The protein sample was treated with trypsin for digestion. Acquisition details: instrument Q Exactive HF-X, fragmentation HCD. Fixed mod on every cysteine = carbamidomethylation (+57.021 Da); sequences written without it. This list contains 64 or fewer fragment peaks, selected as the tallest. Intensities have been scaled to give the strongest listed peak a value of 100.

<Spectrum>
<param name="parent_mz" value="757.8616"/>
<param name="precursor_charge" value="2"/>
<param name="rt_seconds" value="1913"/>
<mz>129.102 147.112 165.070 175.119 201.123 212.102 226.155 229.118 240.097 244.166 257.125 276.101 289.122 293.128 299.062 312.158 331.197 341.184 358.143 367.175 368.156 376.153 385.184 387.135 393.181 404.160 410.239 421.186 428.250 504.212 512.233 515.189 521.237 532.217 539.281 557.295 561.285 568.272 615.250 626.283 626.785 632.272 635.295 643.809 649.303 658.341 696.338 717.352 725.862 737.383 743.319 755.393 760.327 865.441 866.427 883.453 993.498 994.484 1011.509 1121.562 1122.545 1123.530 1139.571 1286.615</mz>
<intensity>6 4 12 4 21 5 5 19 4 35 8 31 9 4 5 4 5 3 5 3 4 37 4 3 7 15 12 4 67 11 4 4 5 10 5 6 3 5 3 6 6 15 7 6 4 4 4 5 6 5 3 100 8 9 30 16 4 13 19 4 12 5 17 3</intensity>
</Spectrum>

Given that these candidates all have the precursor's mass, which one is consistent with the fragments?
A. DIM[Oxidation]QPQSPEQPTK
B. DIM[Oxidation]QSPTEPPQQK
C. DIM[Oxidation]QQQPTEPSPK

DIM[Oxidation]QQQPTEPSPK, candidate C. Matched b and y ions stand at 8 for A, 8 for B and 17 for C.

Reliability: confident, 99%
Peak assignments: 755.393 is y7, 428.250 is y4, 376.153 is b3, 244.166 is y2, 276.101 is int(M[Oxidation]Q), 866.427 is y8-NH3, 201.123 is a2, 229.118 is b2, 1011.509 is y9, 1139.571 is y10, 883.453 is y8, 404.160 is int(M[Oxidation]QQ), 632.272 is b5, 994.484 is y9-NH3, 410.239 is y4-H2O, 1122.545 is y10-NH3, 504.212 is b4, 532.217 is int(M[Oxidation]QQQ), 865.441 is y8-H2O, 257.125 is int(QQ), 760.327 is b6, 635.295 is y11-NH3(2+), 643.809 is y11(2+), 557.295 is y5, 129.102 is y1-H2O, 725.862 is precursor-CH4SO(2+), 539.281 is y5-H2O, 737.383 is y7-H2O, 331.197 is y3, 568.272 is b5-CH4SO, 226.155 is y2-H2O, 358.143 is b3-H2O, 512.233 is int(PTEPS), 147.112 is y1, 385.184 is int(QQQ), 658.341 is y6, 993.498 is y9-H2O, 1121.562 is y10-H2O, 312.158 is b3-CH4SO, 561.285 is y10-H2O(2+), 615.250 is b5-NH3, 1286.615 is y11